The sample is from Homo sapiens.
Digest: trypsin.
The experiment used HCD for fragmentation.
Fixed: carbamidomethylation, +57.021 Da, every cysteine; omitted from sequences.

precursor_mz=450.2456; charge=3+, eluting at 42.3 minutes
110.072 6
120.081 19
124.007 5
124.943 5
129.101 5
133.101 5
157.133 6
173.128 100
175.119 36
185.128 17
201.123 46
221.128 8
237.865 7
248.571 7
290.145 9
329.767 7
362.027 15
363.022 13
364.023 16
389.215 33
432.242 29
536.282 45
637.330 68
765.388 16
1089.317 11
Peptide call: SLLAAQQTFVDR (99%)
PTMs: none
Monoisotopic mass: 1347.7147 Da
Mass error: +0.2 ppm
Share of listed intensity explained: 74%
Protein: Phosphatidylinositol 3-kinase catalytic subunit type 3 (PIK3C3, Q8NEB9)
Residues the ladder does not order: S1-L2, L3-Q6
Fragment annotation:
173.13 a2
637.33 y5
201.12 b2
536.28 y4
175.12 y1
389.22 y3
120.08 F immonium
185.13 int(LA)
765.39 y6
290.15 y2
157.13 int(LA-CO)